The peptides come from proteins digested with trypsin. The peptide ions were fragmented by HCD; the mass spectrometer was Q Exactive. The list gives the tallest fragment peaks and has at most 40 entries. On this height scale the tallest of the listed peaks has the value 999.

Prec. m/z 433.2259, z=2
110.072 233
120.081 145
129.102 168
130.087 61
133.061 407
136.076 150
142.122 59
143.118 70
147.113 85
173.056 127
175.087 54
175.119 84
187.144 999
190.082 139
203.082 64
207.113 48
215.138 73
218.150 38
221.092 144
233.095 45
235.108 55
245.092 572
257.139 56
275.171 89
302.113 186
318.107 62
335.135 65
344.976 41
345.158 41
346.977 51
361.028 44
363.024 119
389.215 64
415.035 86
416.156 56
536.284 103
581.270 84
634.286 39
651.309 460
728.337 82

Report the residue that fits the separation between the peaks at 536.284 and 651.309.
Gap 115.025: aspartate (D), residue mass 115.027.

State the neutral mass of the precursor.
Using (m/z − 1.00728) × 2, the mass is 864.437 Da.

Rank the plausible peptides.
TIDFNGAK - 99%

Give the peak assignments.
{"Imm-F": 120.081, "y(1)-18": 129.102, "y(1)-17": 130.087, "y(1)": 147.113, "a(2)": 187.144, "b(2)": 215.138, "y(2)": 218.150, "y(3)": 275.171, "y(4)": 389.215, "y(5)": 536.284, "y(6)-17": 634.286, "y(6)": 651.309}

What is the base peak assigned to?
The annotation at m/z 187.144 is a(2), which stands for the first 2 residues (TI), charge 1+, minus CO.

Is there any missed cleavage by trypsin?
Missed sites: 0.

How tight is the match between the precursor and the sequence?
The calculated value is m/z 433.2243, and the resulting error is +3.6 ppm.